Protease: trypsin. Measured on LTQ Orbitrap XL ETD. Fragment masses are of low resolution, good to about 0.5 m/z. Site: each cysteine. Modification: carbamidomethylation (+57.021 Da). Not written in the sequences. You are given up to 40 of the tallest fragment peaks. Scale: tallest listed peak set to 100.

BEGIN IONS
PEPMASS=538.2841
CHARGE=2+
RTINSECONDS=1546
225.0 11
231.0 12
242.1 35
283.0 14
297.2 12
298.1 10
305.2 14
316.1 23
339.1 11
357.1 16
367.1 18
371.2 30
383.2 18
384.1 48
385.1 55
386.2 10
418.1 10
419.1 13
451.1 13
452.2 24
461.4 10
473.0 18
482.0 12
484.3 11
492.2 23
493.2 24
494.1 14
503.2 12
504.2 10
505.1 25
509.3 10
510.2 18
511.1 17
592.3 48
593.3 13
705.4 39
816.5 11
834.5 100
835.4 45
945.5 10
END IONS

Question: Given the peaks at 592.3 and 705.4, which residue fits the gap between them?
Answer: Measured gap 113.1 versus residue mass 113.1: a match to leucine or isoleucine (L/I).

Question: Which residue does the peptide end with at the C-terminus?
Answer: It is lysine (K).

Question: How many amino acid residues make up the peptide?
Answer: It has 10 residues.

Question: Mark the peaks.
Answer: [(305.2, "y3 +TGK"), (592.3, "y6 +ATD"), (705.4, "y7 +I"), (834.5, "y8 +E"), (482.0, "y9(2+) +Q"), (242.1, "b2 +LQ"), (371.2, "b3 +E"), (484.3, "b4 +I"), (816.5, "y8-H2O"), (945.5, "y9-NH3"), (593.3, "y6 isotope"), (835.4, "y8 isotope")]

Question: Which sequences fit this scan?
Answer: LQEIATDTGK, 99%

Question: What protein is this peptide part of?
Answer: Flagellar attachment zone protein 1 conserved domain-containing protein (C4B63_24g197, A0A2V2VFP9), residues 65 to 74.

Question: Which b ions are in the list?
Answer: b2, b3 and b4.